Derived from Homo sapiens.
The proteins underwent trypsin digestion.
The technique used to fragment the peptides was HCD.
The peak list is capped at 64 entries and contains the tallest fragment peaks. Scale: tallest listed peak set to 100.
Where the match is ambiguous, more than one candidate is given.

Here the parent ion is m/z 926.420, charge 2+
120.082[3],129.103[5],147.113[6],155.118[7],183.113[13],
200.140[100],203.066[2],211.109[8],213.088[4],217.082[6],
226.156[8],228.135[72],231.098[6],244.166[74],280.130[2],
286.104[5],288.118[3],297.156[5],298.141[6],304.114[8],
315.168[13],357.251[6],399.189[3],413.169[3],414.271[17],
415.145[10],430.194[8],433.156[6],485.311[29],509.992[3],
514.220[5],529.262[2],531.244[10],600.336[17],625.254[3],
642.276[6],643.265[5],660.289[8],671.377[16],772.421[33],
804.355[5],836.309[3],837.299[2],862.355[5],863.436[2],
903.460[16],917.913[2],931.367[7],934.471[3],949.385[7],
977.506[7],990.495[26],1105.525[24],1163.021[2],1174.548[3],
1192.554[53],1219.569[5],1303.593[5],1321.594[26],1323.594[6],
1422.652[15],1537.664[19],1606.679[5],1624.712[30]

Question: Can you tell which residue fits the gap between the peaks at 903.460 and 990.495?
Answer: The interval measures 87.035 and matches serine (S), residue mass 87.032.

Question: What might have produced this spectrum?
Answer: NLSDTESDSMTADAGLPK
Estimated confidence: confident, 99%

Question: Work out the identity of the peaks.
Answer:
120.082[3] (unassigned),129.103[5] (y1-H2O+),147.113[6] (y1+),155.118[7] (unassigned),183.113[13] (unassigned),
200.140[100] (a2+),203.066[2] (internal-SD),211.109[8] (b2-NH3+),213.088[4] (internal-TE-H2O),217.082[6] (internal-DT),
226.156[8] (y2-H2O+),228.135[72] (b2+),231.098[6] (internal-TE),244.166[74] (y2+),280.130[2] (unassigned),
286.104[5] (internal-SDT-H2O),288.118[3] (internal-TAD),297.156[5] (b3-H2O+),298.141[6] (b3-NH3+),304.114[8] (internal-SDT),
315.168[13] (b3+),357.251[6] (y3+),399.189[3] (unassigned),413.169[3] (b4-NH3+),414.271[17] (y4+),
415.145[10] (unassigned),430.194[8] (b4+),433.156[6] (internal-SDTE),485.311[29] (y5+),509.992[3] (unassigned),
514.220[5] (b5-NH3+),529.262[2] (unassigned),531.244[10] (b5+),600.336[17] (y6+),625.254[3] (unassigned),
642.276[6] (b6-H2O+),643.265[5] (b6-NH3+),660.289[8] (b6+),671.377[16] (y7+),772.421[33] (y8+),
804.355[5] (y16-NH3++),836.309[3] (unassigned),837.299[2] (unassigned),862.355[5] (b8+),863.436[2] (unassigned),
903.460[16] (y9+),917.913[2] (precursor-NH3++),931.367[7] (b9-H2O+),934.471[3] (unassigned),949.385[7] (b9+),
977.506[7] (unassigned),990.495[26] (y10+),1105.525[24] (y11+),1163.021[2] (unassigned),1174.548[3] (y12-H2O+),
1192.554[53] (y12+),1219.569[5] (unassigned),1303.593[5] (y13-H2O+),1321.594[26] (y13+),1323.594[6] (unassigned),
1422.652[15] (y14+),1537.664[19] (y15+),1606.679[5] (y16-H2O+),1624.712[30] (y16+)